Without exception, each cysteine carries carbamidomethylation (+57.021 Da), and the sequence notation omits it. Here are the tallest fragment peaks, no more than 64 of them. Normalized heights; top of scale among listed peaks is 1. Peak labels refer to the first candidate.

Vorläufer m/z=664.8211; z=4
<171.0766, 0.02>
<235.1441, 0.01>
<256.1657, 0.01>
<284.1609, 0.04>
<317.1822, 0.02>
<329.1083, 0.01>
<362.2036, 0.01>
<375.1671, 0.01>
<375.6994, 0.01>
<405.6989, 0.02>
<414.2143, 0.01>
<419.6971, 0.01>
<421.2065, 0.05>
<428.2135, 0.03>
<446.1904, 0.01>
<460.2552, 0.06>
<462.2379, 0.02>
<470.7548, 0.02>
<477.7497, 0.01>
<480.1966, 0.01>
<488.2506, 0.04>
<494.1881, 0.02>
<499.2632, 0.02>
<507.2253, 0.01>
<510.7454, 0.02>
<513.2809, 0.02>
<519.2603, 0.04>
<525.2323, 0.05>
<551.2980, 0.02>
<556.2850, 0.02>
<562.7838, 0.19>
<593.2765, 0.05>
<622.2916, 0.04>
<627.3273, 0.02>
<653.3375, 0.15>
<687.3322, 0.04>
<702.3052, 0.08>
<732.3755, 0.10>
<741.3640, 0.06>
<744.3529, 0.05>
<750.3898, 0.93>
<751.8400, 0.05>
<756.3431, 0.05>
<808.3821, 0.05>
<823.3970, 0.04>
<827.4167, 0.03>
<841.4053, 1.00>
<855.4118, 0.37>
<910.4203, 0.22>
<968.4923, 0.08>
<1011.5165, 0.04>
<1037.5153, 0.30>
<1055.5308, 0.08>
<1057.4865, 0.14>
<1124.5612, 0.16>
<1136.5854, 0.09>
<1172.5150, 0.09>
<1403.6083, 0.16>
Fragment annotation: 362.2036 [y3 +NTK] | 499.2632 [y4 +H] | 556.2850 [y5 +G] | 653.3375 [y6 +P] | 750.3898 [y7 +P] | 375.6994 [y7^2] | 910.4203 [y8 +C] | 1057.4865 [y9 +F] | 1172.5150 [y10 +D] | 1403.6083 [y13 +GSS] | 702.3052 [y13^2] | 751.8400 [y14^2 +V] | 513.2809 [b4] | 627.3273 [b5 +N] | 741.3640 [b6 +N] | 855.4118 [b7 +N] | 428.2135 [b7^2] | 968.4923 [b8 +I] | 1055.5308 [b9 +S] | 732.3755 [y7-H2O] | 419.6971 [b7-NH3^2] | 1037.5153 [b9-H2O] | 519.2603 [b9-H2O^2] | 1136.5854 [b10-H2O] | 235.1441 [a2] | 827.4167 [a7] | 256.1657 [int. VVG] | 414.2143 [int. YLH] | 480.1966 [int. HNNN]
Peptide candidates:
- VYLHNNNISVVGSSDFCPPGHNTK, probability 99%
Molecular formula: C115H174N34O37S; Theoretical neutral mass: 2655.2500 Da; Mass error: +2.0 ppm; Matched intensity: 59%; Backbone bonds with an ion: 16 of 23; Protein: Decorin (DCN, P07585); Neutral mass: 2655.255 Da; Termini: one end was not made by the enzyme

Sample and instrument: Species sampled: Homo sapiens. Recorded for this sample: clinical group: ovarian cancer metastasis; extract: ECM enrichment, urea solubilization, trypsin digest. Peptides were generated by digestion with trypsin. Data acquired on Q Exactive.